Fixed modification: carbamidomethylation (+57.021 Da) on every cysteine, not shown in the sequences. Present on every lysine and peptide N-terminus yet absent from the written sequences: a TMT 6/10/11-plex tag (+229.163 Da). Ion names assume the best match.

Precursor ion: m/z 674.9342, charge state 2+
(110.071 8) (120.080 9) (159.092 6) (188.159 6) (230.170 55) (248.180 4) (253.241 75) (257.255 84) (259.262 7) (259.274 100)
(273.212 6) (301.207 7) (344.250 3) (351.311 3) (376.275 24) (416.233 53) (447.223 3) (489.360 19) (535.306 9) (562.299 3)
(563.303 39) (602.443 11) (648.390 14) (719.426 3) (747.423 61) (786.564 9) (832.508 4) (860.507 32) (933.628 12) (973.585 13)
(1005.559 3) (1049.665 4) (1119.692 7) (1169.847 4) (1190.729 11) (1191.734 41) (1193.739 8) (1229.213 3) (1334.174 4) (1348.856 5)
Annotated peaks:
376.275 → y1
489.360 → y2
602.443 → y3
786.564 → y5
933.628 → y6
301.207 → b1
416.233 → b2
563.303 → b3
747.423 → b5
860.507 → b6
973.585 → b7
273.212 → a1
535.306 → a3
719.426 → a5
832.508 → a6
1348.856 → precursor
447.223 → DFIA internal
120.080 → imm F
230.170 → cleaved tag
Top hit: ADFIALLK
How sure: very strong
Lower-ranked matches: none
Modified residues: only the fixed ones
Calculated mass: 1347.8532 Da
Backbone bonds with an ion: 6 of 7
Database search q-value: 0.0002
Protein match: Transcription elongation regulator 1 (MGAL_10B061028, A0A8B6FQY8)
Location: 680-687
Organism: Mytilus galloprovincialis
Precursor neutral mass: 1347.854 Da
Residues whose order the peaks leave open: I4-A5

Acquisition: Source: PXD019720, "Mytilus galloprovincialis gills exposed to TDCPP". Species of origin: Mytilus galloprovincialis. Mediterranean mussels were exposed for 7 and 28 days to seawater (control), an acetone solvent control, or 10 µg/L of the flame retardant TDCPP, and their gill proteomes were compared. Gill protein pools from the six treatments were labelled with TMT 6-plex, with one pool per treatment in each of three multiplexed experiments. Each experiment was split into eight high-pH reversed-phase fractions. Experimental condition: run type: fraction series; material: gills; mixed conditions: control, solvent control (acetone) and TDCPP 10 µg/L at 7 and 28 days; extract: high pH reversed-phase peptide fraction; fraction: fraction 7. Cleaved with trypsin. Mass spectrometer: LTQ Orbitrap Elite.